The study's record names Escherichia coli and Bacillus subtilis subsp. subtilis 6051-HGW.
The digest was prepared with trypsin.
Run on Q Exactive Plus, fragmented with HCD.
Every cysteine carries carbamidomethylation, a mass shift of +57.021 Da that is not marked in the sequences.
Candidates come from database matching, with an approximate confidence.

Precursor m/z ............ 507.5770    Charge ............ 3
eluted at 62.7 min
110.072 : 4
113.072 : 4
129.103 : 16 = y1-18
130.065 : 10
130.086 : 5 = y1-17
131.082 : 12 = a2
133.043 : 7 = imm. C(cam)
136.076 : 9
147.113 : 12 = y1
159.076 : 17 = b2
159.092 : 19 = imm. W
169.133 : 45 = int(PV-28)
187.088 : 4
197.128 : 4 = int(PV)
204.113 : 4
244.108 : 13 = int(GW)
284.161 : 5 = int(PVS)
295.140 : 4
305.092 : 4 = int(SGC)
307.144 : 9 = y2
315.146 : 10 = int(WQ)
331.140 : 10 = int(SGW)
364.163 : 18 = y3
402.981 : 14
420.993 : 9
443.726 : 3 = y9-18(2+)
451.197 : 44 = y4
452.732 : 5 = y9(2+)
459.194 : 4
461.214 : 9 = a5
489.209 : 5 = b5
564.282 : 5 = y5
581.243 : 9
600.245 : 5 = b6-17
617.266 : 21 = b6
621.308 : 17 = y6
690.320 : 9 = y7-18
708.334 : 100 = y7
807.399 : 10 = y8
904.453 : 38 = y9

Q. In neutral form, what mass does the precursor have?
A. 1519.709 Da, which is the difference m/z − 1.00728 multiplied by 3.

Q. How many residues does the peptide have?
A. It has 15 residues.

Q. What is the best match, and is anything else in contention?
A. ASSGWQPVSGISGCK
Probability: 0.99

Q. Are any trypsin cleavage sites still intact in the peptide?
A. No site was missed.

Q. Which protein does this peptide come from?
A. Cell wall-binding protein YqgA (yqgA, P54484, Bacillus subtilis), residues 29 to 43.

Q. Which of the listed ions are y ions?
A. y1, y2, y3, y4, y5, y6, y7, y8 and y9.